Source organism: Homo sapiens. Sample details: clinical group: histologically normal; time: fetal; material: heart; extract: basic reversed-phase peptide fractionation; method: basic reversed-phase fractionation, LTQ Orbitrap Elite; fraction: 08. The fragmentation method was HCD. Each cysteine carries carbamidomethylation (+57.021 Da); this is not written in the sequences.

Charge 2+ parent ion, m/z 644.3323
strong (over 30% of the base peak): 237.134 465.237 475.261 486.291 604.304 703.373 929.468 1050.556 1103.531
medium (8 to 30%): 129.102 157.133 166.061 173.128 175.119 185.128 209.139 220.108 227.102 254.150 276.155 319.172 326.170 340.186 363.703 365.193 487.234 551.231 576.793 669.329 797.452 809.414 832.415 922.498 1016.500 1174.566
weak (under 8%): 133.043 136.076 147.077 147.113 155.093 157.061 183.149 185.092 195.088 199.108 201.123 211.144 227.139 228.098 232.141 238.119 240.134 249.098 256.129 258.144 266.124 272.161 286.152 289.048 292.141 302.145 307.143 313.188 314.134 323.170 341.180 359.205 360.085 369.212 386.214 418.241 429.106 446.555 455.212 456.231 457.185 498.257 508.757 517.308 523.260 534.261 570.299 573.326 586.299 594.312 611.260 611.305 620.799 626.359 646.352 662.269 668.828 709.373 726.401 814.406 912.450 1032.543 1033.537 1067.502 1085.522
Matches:
  LASSPEVEGVSGR 99%
Error: +2.6 ppm
Explained intensity: 50%
Backbone bonds with an ion: 12 of 12
Residues the ladder does not order: none
Peak annotations: 929.468 [y9]; 1103.531 [y11]; 703.373 [y7]; 465.237 [y9^2]; 604.304 [y6]; 475.261 [y5]; 185.128 [b2]; 157.133 [a2]; 832.415 [y8]; 227.102 [PE internal]; 1016.500 [y10]; 175.119 [y1]; 1174.566 [y12]; 254.150 [b3-18]; 319.172 [y3]; 326.170 [PEV internal]; 272.161 [b3]; 199.108 [PE-28 internal]; 814.406 [y8-18]; 341.180 [b4-18]; 185.092 [SP internal]; 314.134 [SPE internal]; 455.212 [PEVE internal]; 456.231 [y9-18^2]; 1085.522 [y11-18]; 302.145 [y3-17]; 418.241 [y4]; 508.757 [y10^2]; 611.305 [PEVEGV internal]; 232.141 [y2]; 912.450 [y9-17]; 586.299 [y6-18]